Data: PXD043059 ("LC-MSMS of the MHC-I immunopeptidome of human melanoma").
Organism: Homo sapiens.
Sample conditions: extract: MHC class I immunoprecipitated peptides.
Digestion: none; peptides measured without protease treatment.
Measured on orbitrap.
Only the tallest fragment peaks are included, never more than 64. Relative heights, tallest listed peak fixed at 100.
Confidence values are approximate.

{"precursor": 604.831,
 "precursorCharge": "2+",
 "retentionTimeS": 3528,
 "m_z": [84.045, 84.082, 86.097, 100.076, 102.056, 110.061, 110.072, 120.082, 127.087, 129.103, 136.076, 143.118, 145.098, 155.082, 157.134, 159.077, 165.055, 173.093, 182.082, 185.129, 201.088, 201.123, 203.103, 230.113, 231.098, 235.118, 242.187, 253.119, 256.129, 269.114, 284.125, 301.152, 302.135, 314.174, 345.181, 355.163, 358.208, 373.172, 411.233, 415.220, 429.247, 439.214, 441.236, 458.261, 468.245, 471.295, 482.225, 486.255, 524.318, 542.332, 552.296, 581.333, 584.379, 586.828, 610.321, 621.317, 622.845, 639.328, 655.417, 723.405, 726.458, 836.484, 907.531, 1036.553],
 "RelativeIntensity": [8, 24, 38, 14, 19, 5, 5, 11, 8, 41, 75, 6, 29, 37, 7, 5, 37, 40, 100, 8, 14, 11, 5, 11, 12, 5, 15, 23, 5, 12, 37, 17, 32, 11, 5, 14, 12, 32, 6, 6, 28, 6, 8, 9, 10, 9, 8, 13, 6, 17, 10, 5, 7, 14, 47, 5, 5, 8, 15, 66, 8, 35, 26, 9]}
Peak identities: y1 182.082; y2 253.119; y5 482.225; y6 610.321; y7 723.405; y8 836.484; y9 907.531; b2 173.093; b3 302.135; b4 373.172; b5 486.255; b2-H2O 155.082; b3-H2O 284.125; b4-H2O 355.163; b5-H2O 468.245; b6-H2O 581.333; a2 145.098; a5 458.261; internal AL-CO 157.134; internal TG 159.077; internal AL 185.129; internal EA 201.088; internal TE-CO 203.103; internal TGA 230.113; internal TE 231.098; internal LK 242.187; internal TGAA 301.152; internal EAL 314.174; internal KTGA 358.208; internal TEAL 415.220; imm. E-H2O 84.045; imm. K-NH3 84.082; imm. L/I 86.097; imm. E 102.056; imm. Y 136.076
Match: ATEALLKTGAAY
Estimated probability: 99%
Modifications: none | Monoisotopic mass: 1207.6449 Da | Matched intensity: 72% | Backbone bonds with an ion: 8 of 11 | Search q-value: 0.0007 | Order not fixed by the main ion series: A1-T2, T8-A10